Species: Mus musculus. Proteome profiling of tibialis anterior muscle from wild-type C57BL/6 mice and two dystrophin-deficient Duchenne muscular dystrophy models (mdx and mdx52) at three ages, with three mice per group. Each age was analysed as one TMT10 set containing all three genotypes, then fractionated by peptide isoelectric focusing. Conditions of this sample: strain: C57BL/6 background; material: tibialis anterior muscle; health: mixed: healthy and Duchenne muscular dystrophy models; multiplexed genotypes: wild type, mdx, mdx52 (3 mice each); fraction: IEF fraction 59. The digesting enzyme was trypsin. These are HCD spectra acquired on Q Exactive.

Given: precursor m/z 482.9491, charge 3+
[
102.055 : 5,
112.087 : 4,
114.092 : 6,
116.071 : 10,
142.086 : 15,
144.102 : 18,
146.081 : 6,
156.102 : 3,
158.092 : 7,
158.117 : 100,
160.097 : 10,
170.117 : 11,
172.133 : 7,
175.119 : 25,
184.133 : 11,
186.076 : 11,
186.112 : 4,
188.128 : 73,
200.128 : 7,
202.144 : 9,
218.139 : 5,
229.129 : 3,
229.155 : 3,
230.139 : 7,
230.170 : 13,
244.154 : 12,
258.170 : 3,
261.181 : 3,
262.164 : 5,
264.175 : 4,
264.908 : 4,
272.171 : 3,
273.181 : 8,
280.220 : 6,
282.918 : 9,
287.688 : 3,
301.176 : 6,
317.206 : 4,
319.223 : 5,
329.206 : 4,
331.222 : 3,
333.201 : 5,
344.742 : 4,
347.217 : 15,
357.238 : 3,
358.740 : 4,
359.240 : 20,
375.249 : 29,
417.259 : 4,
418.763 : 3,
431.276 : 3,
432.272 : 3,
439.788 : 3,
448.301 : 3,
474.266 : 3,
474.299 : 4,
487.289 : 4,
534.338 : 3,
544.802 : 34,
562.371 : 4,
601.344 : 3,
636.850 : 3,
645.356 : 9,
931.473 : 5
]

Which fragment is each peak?
544.80 (b5²⁺), 175.12 (y1), 359.24 (y3), 230.17 (whole tag), 158.09 (y1-NH3), 102.06 (imm E), 487.29 (b4²⁺), 358.74 (b2²⁺), 112.09 (imm R-NH3), 601.34 (b6²⁺), 474.27 (y4), 229.13 (y2-NH3)

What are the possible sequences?
[TMT6plex]-K[TMT6plex]EQEDLAR - 0.99

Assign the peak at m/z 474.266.
At m/z 474.266 the ion is y4, which denotes the last 4 residues (DLAR), charge 1+.

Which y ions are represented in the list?
y1, y3 and y4.